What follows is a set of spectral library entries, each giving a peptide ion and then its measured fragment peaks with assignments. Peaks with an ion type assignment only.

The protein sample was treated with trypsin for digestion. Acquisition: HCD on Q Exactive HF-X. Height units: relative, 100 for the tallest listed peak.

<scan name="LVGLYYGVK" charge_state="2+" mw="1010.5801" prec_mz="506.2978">
<mass>72.081 84.081 86.097 129.102 130.086 136.076 143.118 147.113 171.112 185.164 213.159 246.181 270.181 303.202 334.177 466.265 629.327 799.434 898.500</mass>
<int>39.6 14.0 100.0 19.5 7.5 19.7 4.3 14.7 1.8 53.2 11.7 5.2 3.3 6.6 3.1 5.1 4.3 21.4 3.3</int>
<ion>"immonium V" "immonium K-NH3" "immonium L/I" "y1-H2O" "y1-NH3" "immonium Y" "int GL-CO" "y1" "int GL" "a2" "b2" "y2" "b3" "y3" "int GLY" "y4" "y5" "y7" "y8"</ion>
</scan>
P(correct): 0.99

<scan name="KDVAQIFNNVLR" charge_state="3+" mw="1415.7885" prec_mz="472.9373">
<mass>101.071 120.081 143.118 158.092 171.113 175.119 200.102 214.118 215.103 226.119 229.092 242.149 244.128 262.118 271.175 271.649 288.202 328.162 343.196 387.270 414.237 501.314 507.252 525.265 542.293 598.328 615.358 638.348 655.375 745.399 762.426 802.438 858.472</mass>
<int>6.6 100.0 3.2 3.2 3.8 20.6 1.9 1.9 2.4 2.2 3.4 2.5 3.1 6.7 5.2 3.3 13.7 2.9 3.4 7.0 6.8 11.9 1.8 8.8 22.3 8.9 39.0 2.3 17.4 7.1 17.9 2.5 1.8</int>
<ion>"immonium Q" "immonium F" "int VA-CO" "y1-NH3" "int VA" "y1" "int AQ" "int NV" "int DV" "b2-H2O" "int NN" "int QI" "b2" "int FN" "y2-NH3" "b5++" "y2" "int NNV" "b3" "y3" "b4" "y4" "b9-NH3++" "b5-NH3" "b5" "y5-NH3" "y5" "b6-NH3" "b6" "y6-NH3" "y6" "b7" "y7-NH3"</ion>
</scan>
P(correct): 0.99

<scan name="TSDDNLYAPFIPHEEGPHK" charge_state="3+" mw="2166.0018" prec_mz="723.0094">
<mass>161.092 171.077 189.088 286.106 316.166 345.107 358.214 413.166 419.146 438.243 465.727 516.163 644.328 679.852 696.329 761.373 912.435 930.440 1043.522 1287.659</mass>
<int>12.2 14.1 14.8 7.8 14.1 8.2 14.8 8.3 8.4 9.5 23.9 14.1 32.1 12.1 22.8 10.8 18.1 100.0 11.4 24.5</int>
<ion>"a2" "b2-H2O" "b2" "b3-H2O" "int APF" "int DDN" "int PFI" "int EEGP" "b4" "y4" "y8++" "b5-NH3" "y11++" "y12++" "y6" "y13++" "y8-H2O" "y8" "y9" "y11"</ion>
</scan>
P(correct): 0.99

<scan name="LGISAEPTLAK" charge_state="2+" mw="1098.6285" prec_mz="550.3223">
<mass>84.045 84.081 86.097 101.108 102.055 129.102 130.086 143.118 147.112 171.112 201.123 218.151 240.134 258.144 284.195 329.180 529.334 658.371 729.413 816.446 986.541</mass>
<int>6.5 11.2 100.0 1.4 4.9 14.9 6.9 5.1 13.5 7.1 12.0 2.2 2.0 2.4 1.8 1.5 8.0 1.4 4.6 15.5 3.6</int>
<ion>"immonium E-H2O" "immonium K-NH3" "immonium L/I" "immonium K" "immonium E" "y1-H2O" "y1-NH3" "a2" "y1" "b2" "y2-NH3" "y2" "int GIS-H2O" "int GIS" "b3" "int GISA" "y5" "y6" "y7" "y8" "y10"</ion>
</scan>
P(correct): 0.99

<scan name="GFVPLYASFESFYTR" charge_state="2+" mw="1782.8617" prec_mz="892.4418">
<mass>136.075 175.119 177.102 183.149 205.097 211.143 304.169 374.206 439.229 445.244 673.330 740.853 802.364 949.430 1036.469 1107.510 1270.572 1383.651 1480.704</mass>
<int>60.6 31.4 56.1 100.0 45.1 85.5 13.9 28.1 10.7 14.1 26.5 26.5 11.7 26.2 67.7 84.2 88.7 26.9 93.0</int>
<ion>"immonium Y" "y1" "a2" "int PL-CO" "b2" "int PL" "b3" "int PLY" "y3" "int PLYA" "y5" "y12++" "y6" "y7" "y8" "y9" "y10" "y11" "y12"</ion>
</scan>
P(correct): 0.98